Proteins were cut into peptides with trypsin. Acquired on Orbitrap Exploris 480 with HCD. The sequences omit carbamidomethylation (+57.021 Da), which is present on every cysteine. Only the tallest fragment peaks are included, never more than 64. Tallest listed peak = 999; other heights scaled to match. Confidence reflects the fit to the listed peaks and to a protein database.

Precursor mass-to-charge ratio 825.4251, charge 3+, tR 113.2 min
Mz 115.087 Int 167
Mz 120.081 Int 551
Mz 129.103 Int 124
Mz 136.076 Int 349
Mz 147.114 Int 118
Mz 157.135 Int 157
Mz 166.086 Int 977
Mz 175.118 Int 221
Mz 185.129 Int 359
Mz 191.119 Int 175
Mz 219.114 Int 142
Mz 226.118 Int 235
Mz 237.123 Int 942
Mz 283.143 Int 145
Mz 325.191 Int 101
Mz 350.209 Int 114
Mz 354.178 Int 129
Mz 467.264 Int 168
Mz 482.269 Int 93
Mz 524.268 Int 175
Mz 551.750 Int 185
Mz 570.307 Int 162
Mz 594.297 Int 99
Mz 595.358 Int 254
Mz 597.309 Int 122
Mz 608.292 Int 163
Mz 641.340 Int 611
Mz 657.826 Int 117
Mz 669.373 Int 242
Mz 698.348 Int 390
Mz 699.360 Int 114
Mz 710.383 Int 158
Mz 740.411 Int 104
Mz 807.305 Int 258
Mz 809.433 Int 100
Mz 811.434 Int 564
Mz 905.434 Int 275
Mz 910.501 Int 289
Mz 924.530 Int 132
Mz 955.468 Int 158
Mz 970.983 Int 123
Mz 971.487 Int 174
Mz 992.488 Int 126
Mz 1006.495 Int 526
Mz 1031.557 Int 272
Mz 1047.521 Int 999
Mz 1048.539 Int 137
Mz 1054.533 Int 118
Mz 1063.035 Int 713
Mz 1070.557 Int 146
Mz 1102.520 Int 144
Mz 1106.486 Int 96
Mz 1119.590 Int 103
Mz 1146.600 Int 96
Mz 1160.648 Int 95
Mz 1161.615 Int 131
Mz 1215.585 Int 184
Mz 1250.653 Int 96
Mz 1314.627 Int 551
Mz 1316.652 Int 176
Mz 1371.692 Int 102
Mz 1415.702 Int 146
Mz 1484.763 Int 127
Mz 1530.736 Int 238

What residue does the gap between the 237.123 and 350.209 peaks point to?
Gap of 113.086 observed, consistent with residue mass 113.084 for leucine or isoleucine (L/I).

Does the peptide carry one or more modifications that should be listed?
Yes. The peptide carries the following: oxidation on M10.

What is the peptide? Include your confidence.
* FAITHAPGCM[Oxidation]LVTDKPNAALIAF (confidence 0.99)

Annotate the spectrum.
166.086 y1 | 237.123 y2 | 350.209 y3 | 1160.648 y11 | 219.114 b2 | 570.307 b5 | 641.340 b6 | 955.468 b9 | 551.750 b10++ | 1215.585 b11 | 608.292 b11++ | 1314.627 b12 | 657.826 b12++ | 1415.702 b13 | 1530.736 b14 | 970.983 b18++ | 1006.495 b19++ | 1063.035 b20++ | 1119.590 b21++ | 1054.533 b20-NH3++ | 1146.600 b22-NH3++ | 191.119 a2 | 157.135 internal AI-CO | 185.129 internal AI | 283.143 internal PNA | 354.178 internal PNAA | 467.264 internal PNAAL | 120.081 F immonium | 971.487 b18++ isotope

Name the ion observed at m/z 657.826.
m/z 657.826 represents b12++, namely the first 12 residues (FAITHAPGCMLV), charge 2+.